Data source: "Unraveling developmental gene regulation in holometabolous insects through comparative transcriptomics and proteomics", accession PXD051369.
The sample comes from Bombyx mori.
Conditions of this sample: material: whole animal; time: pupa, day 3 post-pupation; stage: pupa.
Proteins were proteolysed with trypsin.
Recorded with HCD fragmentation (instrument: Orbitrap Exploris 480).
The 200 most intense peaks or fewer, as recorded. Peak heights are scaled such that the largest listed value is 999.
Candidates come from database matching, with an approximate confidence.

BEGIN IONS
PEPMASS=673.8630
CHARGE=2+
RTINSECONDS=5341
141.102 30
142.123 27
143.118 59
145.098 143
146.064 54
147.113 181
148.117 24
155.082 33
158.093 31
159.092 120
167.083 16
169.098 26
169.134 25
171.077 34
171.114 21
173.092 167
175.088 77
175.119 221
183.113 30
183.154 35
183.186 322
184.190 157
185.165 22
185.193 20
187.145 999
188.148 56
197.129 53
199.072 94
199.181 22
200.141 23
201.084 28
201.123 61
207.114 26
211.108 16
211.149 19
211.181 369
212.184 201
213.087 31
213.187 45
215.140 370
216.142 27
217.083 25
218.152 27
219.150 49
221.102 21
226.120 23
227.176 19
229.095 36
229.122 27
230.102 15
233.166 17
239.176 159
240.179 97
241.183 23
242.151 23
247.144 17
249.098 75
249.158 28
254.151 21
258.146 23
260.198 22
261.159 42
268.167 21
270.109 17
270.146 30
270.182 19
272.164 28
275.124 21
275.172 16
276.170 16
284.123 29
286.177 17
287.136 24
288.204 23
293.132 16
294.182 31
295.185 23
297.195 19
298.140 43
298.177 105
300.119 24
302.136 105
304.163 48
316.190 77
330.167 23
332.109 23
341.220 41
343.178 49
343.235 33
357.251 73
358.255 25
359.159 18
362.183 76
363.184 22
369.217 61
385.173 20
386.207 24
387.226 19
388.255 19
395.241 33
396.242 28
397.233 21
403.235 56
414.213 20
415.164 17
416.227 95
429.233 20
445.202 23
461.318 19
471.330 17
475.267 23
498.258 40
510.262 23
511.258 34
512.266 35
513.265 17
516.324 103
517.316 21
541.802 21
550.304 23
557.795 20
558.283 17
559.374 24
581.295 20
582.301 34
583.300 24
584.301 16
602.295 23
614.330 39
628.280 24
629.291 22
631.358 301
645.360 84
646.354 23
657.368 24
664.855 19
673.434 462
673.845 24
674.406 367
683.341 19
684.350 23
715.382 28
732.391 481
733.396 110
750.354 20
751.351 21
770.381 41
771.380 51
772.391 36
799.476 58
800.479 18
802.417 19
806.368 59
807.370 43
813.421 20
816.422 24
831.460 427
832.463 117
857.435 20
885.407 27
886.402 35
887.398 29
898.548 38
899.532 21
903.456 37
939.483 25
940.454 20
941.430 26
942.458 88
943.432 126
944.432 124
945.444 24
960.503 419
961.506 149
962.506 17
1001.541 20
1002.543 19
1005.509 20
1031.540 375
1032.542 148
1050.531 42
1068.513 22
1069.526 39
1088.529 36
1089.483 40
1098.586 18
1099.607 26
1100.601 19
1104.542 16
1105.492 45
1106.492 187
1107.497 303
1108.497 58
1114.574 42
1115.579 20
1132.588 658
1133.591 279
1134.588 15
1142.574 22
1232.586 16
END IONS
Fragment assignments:
mz,ion
175.119,y1
304.163,y2
403.235,y3
645.360,y5
732.391,y6
831.460,y7
960.503,y8
1031.540,y9
1132.588,y10
215.140,b2
316.190,b3
387.226,b4
158.093,y1-NH3
287.136,y2-NH3
386.207,y3-NH3
1114.574,y10-H2O
557.795,y10-H2O^2+
558.283,y10-NH3^2+
614.330,y11-H2O^2+
197.129,b2-H2O
298.177,b3-H2O
369.217,b4-H2O
498.258,b5-H2O
187.145,a2
664.855,precursor-H2O^2+
145.098,int. TA-CO
155.082,int. TA-H2O
173.092,int. TA
199.072,int. SE-H2O
217.083,int. SE
268.167,int. LTA-H2O
284.123,int. TAE-H2O
286.177,int. LTA
302.136,int. TAE
330.167,int. SEL
429.233,int. VSEL
188.148,a2 isotope
216.142,b2 isotope
733.396,y6 isotope
832.463,y7 isotope
961.506,y8 isotope
962.506,y8 2nd isotope
1032.542,y9 isotope
1115.579,y10-H2O isotope
1133.591,y10 isotope
1134.588,y10 2nd isotope
Best match: TLTAEVSELVER
Conf.: firm
Chemical formula: C57H99N15O22 | Precursor error: +1.9 ppm | Bond coverage: 9 of 11 | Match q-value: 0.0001 | Precursor neutral mass: 1345.711 Da | Residues the ladder does not order: T1-L2, E8-L9